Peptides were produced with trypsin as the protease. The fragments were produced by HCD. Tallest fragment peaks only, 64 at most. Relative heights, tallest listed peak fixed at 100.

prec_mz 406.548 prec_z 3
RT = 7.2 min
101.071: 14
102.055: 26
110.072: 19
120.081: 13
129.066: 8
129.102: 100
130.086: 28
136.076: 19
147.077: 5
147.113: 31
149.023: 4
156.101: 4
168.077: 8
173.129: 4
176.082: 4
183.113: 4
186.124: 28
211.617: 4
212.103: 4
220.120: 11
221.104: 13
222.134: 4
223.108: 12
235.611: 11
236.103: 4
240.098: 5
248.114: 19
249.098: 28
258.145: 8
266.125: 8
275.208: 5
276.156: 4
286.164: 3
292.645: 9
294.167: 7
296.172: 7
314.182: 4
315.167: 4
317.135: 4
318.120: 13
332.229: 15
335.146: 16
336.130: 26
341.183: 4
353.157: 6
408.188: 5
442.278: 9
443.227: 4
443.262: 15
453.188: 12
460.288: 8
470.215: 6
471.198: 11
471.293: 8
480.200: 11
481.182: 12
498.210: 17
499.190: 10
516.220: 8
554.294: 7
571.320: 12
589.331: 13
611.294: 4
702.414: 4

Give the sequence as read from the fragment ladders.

At charge 3+, a precursor m/z of 406.548 gives a neutral mass of 1216.622 Da.

y-ion series, C-terminus onward, starting at 19.018 (water plus a proton):
y1 147.113: +128.095 = K
y2 275.208: +128.095 = K
y3 332.229: +57.021 = G
y4 460.288: +128.059 = Q
y5 589.331: +129.043 = E
y6 702.414: +113.083 = L/I
Interval from the last y ion to the full peptide (MH+): 515.22 = an open gap

b-ion series, N-terminus onward, starting at 1.007 (a proton):
b2 266.125: +265.118 = a gap consistent with H + Q
b3 353.157: +87.032 = S
b4 516.220: +163.063 = Y

The steps fix <265.118>SYLEQGKK, where a mass stands for residues that they leave open. I and L are not distinguished.

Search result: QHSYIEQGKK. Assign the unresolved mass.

- QH: calculated 265.117, observed 265.118
Its calculated mass is 1216.620 Da, and the precursor gives 1216.622.

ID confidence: 99%
Interpreted peaks: 147.113 y1, 275.208 y2, 332.229 y3, 460.288 y4, 589.331 y5, 702.414 y6, 266.125 b2, 353.157 b3, 516.220 b4, 129.102 y1-H2O, 130.086 y1-NH3, 442.278 y4-H2O, 443.262 y4-NH3, 222.134 y4-NH3(2+), 571.320 y5-H2O, 286.164 y5-H2O(2+), 248.114 b2-H2O, 249.098 b2-NH3, 335.146 b3-H2O, 336.130 b3-NH3, 168.077 b3-H2O(2+), 498.210 b4-H2O, 499.190 b4-NH3, 611.294 b5-H2O, 101.071 a1, 186.124 int(GK), 314.182 int(QGK), 443.227 int(EQGK), 102.055 E immonium, 110.072 H immonium, 136.076 Y immonium